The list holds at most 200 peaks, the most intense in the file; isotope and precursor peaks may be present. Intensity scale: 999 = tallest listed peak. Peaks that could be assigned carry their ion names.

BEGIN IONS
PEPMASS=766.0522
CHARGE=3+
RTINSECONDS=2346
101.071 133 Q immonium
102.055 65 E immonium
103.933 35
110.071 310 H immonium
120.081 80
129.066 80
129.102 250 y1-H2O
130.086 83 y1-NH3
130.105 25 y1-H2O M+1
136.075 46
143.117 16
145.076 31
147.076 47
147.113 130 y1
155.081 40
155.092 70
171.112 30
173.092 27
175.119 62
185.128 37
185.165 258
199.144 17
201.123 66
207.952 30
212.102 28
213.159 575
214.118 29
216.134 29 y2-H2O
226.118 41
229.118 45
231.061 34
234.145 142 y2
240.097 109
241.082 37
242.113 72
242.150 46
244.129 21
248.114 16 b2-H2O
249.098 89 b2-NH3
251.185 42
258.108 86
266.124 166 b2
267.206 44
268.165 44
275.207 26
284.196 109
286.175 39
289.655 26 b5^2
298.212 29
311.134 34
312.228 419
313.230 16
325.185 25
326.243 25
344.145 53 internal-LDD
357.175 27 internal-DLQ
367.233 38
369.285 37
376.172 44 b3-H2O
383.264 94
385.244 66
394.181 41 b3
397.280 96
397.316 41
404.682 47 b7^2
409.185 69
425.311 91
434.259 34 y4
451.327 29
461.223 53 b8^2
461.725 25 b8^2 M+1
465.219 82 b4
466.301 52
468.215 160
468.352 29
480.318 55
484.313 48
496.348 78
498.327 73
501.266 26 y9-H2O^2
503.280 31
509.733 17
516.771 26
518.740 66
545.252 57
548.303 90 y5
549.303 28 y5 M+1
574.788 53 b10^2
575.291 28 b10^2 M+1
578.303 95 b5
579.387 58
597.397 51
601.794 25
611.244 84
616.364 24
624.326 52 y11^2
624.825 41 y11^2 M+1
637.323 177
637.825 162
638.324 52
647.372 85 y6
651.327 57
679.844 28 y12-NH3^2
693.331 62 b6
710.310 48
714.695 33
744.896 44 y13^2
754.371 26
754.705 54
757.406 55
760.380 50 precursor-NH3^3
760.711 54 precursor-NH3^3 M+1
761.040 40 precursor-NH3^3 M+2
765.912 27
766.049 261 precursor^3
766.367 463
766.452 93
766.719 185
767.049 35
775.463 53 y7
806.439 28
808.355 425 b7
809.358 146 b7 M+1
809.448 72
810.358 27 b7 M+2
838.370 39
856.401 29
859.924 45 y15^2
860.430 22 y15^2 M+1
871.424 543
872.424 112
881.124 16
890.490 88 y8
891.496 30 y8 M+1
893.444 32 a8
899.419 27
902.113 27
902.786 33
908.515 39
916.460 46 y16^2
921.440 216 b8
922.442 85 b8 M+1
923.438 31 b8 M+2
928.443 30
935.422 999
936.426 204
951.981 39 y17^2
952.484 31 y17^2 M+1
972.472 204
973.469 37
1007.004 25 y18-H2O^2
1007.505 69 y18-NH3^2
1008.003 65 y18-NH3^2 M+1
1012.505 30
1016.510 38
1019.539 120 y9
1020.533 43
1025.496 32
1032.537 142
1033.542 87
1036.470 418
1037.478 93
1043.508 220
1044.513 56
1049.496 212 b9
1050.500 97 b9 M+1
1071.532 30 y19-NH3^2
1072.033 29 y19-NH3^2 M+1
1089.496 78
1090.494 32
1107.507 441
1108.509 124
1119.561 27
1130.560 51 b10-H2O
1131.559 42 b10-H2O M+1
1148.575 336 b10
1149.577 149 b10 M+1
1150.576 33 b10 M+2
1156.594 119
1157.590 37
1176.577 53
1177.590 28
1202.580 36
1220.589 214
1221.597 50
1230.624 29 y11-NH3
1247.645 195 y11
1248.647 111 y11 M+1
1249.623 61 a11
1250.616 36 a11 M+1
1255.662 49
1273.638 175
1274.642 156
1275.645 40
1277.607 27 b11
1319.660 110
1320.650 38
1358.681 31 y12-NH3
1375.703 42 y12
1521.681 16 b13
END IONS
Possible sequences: {"HQQALDDLQVEEDKVNSLSK": "99%"}
Modified residues: none; Precursor mass error: +0.2 ppm; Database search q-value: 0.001; Protein: Myosin-6 (MYH6, P13533); Residues the ladder does not order: H1-Q2, S17-L18

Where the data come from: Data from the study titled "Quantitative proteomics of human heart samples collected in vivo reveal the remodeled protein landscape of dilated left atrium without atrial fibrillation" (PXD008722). Sample origin: Homo sapiens. Sample conditions: material: right atrium biopsy; clinical group: mitral valve regurgitation; fraction: 2. Digestion of the proteins employed trypsin. MS instrument: Q Exactive | fragmentation: HCD.